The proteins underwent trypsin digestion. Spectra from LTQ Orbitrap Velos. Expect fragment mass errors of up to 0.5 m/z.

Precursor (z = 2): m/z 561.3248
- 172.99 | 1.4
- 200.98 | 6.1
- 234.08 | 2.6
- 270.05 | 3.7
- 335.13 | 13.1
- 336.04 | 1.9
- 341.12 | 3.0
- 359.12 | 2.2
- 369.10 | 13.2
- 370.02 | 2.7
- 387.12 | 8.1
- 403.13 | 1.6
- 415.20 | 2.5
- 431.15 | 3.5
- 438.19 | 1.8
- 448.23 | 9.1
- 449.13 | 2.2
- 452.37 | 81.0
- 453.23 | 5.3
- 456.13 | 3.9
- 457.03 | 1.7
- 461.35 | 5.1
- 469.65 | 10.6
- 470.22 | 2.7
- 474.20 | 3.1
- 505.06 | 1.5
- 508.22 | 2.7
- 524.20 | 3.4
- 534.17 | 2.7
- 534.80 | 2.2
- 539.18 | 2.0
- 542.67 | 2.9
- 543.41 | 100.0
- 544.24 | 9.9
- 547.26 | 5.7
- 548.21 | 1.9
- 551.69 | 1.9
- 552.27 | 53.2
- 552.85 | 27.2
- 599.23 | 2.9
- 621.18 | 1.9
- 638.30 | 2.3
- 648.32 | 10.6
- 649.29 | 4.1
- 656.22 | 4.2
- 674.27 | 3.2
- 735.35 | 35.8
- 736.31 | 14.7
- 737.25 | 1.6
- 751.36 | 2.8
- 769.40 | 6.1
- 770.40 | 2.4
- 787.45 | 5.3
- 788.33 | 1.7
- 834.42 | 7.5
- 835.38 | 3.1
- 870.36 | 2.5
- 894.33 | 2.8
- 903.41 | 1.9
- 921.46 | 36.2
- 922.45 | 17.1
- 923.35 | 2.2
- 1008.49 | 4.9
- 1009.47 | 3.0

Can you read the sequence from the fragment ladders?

Neutral precursor mass: 1120.635 Da, from m/z 561.3248 at charge 2+.

The y series goes from the C-terminus, and its starting value is water plus a proton (19.018):
y2 234.08: +215.06 = a gap, perhaps K/Q + S, or N + T
y3 335.13: +101.05 = T
y4 448.23: +113.10 = L/I
y6 648.32: +200.09 = a gap, perhaps A + E, or C + P, or L/I + S, or T + V
y7 735.35: +87.03 = S
y8 834.42: +99.07 = V
y9 921.46: +87.04 = S
y10 1008.49: +87.03 = S
Taking the last y ion from MH+ leaves 113.15 = L/I

From the N-terminus, the b series, with one proton (1.007) as its origin:
b2 200.98: +199.97 = a gap, perhaps A + E, or C + P, or L/I + S, or T + V
b(n) 387.12: +186.14 = a gap, perhaps W, or A + D, or E + G, or S + V
b(n) 474.20: +87.08 = S
b(n) 674.27: +200.07 = a gap, perhaps A + E, or C + P, or L/I + S, or T + V
b(n) 787.45: +113.18 = L/I
From the final b ion to the full peptide (MH+, water subtracted): 316.18 = unidentified residues

Reading, N- to C-terminus: LSSVS[200.07 Da]LT[215.06 Da] (unresolved stretches are given as masses). L = Leu or Ile.

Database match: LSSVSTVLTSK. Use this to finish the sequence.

The gap of 200.07 is TV, calculated 200.116.
The gap of 215.06 is SK, calculated 215.127.
The peptide's calculated mass is 1120.634 Da.

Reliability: 99%
Peak identities:
200.98  b2
234.08  y2
270.05  b3-H2O
335.13  y3
359.12  a4
369.10  b4-H2O
370.02  b4-H2O M+1
387.12  b4
431.15  y4-NH3
448.23  y4
449.13  y4 M+1
452.37  y9-H2O^2+
456.13  b5-H2O
461.35  y9^2+
474.20  b5
552.27  precursor-H2O^2+
648.32  y6
649.29  y6 M+1
656.22  b7-H2O
674.27  b7
735.35  y7
736.31  y7 M+1
769.40  b8-H2O
770.40  b8-H2O M+1
787.45  b8
788.33  b8 M+1
834.42  y8
835.38  y8 M+1
870.36  b9-H2O
903.41  y9-H2O
921.46  y9
922.45  y9 M+1
1008.49  y10
1009.47  y10 M+1